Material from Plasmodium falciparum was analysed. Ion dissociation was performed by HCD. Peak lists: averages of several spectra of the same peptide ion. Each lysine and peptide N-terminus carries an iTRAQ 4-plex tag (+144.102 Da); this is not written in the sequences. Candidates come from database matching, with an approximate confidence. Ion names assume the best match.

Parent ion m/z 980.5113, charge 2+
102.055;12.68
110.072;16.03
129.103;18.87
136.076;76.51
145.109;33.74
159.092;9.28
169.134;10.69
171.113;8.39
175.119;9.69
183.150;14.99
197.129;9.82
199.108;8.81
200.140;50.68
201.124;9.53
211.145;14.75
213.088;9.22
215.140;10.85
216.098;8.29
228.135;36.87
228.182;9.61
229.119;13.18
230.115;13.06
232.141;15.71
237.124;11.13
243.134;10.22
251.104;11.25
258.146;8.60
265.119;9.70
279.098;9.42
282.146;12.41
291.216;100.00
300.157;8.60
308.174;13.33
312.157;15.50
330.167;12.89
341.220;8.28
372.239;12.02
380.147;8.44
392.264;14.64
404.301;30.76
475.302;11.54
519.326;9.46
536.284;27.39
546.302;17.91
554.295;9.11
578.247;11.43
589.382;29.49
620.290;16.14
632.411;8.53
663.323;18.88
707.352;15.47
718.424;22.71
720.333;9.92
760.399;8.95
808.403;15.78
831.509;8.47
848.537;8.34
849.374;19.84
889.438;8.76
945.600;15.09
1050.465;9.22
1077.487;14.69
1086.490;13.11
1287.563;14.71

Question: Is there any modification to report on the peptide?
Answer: The answer is no.

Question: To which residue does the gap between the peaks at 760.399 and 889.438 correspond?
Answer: That is a gap of 129.039, so it matches glutamate (E) (residue mass 129.043).

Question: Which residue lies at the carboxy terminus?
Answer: That is lysine (K).

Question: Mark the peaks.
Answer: 102.055: immonium E, 136.076: immonium Y, 145.109: tag ion, 232.141: b(1), 291.216: y(1), 519.326: y(3), 546.302: b(4), 632.411: y(4), 760.399: b(6), 808.403: y(12)^2, 889.438: b(7)

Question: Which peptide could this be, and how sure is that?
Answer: SISNVDEYFELLDK
Assignment confidence: 0.98

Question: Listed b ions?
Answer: b1, b4, b6 and b7.